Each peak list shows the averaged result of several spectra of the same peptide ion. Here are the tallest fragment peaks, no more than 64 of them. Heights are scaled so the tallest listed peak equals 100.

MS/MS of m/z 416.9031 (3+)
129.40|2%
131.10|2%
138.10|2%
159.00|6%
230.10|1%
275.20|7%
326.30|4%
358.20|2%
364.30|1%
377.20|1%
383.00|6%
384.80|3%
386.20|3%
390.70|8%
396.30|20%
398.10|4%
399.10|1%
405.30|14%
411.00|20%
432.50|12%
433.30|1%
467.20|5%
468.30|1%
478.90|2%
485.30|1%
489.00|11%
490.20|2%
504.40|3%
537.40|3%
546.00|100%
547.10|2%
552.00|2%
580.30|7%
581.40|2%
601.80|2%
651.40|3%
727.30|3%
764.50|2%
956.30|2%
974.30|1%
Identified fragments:
mz,ion
138.10,y2(2+)
159.00,b2
275.20,y2
383.00,y6(2+)
386.20,b4
398.10,y10(3+)
411.00,parent-H2O(3+)
432.50,y7(2+)
467.20,b5-H2O
485.30,b5
489.00,y8(2+)
504.40,y4
546.00,y9(2+)
580.30,b6-H2O
651.40,y5
764.50,y6
Candidate peptides:
#1 GTNLVLFNDKK, 0.99
PTMs: none
Monoisotopic mass: 1247.6874 Da
Bonds covered: 8 of 10
Protein: Mucin-5B (MUC5B, Q98UI9)
Protein positions: 1509-1519
Organism: Gallus gallus
Residues the ladder does not order: N8-D9

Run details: The biological source of the sample is Gallus gallus. The spectra were recorded with CID fragmentation. Fragment tolerance: 0.5 m/z.